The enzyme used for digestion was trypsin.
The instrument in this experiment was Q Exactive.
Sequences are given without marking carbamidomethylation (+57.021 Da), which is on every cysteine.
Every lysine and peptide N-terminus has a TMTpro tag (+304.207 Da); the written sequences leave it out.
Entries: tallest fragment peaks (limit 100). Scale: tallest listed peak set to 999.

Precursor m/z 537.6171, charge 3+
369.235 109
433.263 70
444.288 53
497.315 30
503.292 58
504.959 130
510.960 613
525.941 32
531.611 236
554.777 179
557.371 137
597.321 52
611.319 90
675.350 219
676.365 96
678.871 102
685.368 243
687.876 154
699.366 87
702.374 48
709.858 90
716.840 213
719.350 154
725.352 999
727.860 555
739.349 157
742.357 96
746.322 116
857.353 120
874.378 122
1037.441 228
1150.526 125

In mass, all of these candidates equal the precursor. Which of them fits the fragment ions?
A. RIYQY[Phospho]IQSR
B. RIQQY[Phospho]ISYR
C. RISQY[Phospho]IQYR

The answer is A.

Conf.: 99%
Explained peaks: 531.611 (precursor-18^3), 1037.441 (y7), 675.350 (b7^2), 554.777 (b5^2), 557.371 (b2-17), 504.959 (precursor-98^3), 1150.526 (y8), 874.378 (y6), 857.353 (y6-17), 746.322 (y5), 369.235 (b3^2), 611.319 (b6^2), 709.858 (b8-18^2), 433.263 (b4^2), 503.292 (y4)